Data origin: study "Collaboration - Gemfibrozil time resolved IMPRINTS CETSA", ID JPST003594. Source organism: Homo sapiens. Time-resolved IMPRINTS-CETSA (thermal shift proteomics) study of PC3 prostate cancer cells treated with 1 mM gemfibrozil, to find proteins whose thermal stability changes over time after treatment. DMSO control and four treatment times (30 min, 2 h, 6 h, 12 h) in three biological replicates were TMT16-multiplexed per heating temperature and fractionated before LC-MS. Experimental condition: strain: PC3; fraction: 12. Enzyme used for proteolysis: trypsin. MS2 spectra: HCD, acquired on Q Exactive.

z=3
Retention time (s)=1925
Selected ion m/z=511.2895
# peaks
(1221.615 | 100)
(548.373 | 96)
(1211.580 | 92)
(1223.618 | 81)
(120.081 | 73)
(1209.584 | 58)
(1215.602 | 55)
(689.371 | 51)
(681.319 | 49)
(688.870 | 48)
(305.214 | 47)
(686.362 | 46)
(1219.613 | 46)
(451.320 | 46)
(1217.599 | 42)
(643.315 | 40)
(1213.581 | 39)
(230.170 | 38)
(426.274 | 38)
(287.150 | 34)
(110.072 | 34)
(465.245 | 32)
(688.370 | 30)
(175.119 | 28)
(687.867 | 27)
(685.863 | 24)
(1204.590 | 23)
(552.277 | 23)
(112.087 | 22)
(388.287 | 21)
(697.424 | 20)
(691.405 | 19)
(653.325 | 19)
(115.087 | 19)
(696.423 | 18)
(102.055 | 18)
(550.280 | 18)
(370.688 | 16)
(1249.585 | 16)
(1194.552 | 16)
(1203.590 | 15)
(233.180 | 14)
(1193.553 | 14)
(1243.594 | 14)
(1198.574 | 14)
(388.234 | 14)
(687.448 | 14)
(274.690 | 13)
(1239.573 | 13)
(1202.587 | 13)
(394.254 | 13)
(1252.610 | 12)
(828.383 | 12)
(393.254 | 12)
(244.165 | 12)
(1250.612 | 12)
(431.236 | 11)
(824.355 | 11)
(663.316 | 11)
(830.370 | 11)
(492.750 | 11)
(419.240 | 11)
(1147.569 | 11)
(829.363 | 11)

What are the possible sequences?
[TMTpro]-C[Carbamidomethyl]SEFRPK[TMTpro]
Est. probability: 99%

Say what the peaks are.
imm E	102.055
imm R-NH3	112.087
imm F	120.081
y2^2+	274.690
whole tag	305.214
y4^2+	426.274
y1	451.320
b1	465.245
b5^2+	492.750
y2	548.373
b2	552.277
a3	653.325
b3-H2O	663.316
b3	681.319
y3-NH3	687.448
b4	828.383